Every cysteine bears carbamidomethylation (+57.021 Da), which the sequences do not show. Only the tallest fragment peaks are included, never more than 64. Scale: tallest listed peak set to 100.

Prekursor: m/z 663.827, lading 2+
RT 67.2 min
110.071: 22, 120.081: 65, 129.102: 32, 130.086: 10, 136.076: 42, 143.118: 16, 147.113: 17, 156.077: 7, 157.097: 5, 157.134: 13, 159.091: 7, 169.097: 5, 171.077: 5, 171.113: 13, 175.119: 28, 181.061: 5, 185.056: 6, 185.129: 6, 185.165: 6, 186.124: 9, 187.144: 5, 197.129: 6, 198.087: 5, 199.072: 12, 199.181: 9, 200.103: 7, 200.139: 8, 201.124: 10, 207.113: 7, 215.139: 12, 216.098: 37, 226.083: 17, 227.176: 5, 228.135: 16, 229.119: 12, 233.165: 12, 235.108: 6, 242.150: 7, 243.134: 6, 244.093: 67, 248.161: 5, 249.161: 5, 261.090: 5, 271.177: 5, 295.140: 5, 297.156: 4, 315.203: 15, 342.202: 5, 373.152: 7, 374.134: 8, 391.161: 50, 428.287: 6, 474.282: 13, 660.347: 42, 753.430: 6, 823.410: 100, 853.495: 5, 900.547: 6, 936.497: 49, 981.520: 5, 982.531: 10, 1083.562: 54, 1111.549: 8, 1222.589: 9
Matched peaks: 175.119 = y1, 474.282 = y3, 660.347 = y5, 823.410 = y6, 936.497 = y7, 1083.562 = y8, 244.093 = b2, 391.161 = b3, 271.177 = y2-NH3, 226.083 = b2-H2O, 373.152 = b3-H2O, 374.134 = b3-NH3, 216.098 = a2, 120.081 = imm F, 136.076 = imm Y, 159.091 = imm W
Peptide call: NEFIYGEWLR, 99%
Calculated monoisotopic mass: 1325.6404 Da
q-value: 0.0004
Measured neutral mass: 1325.639 Da
Order not fixed by the main ion series: N1-E2, G6-E7, W8-L9

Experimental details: Proteins were digested with trypsin. MS2 spectra: HCD, acquired on Orbitrap Exploris 480.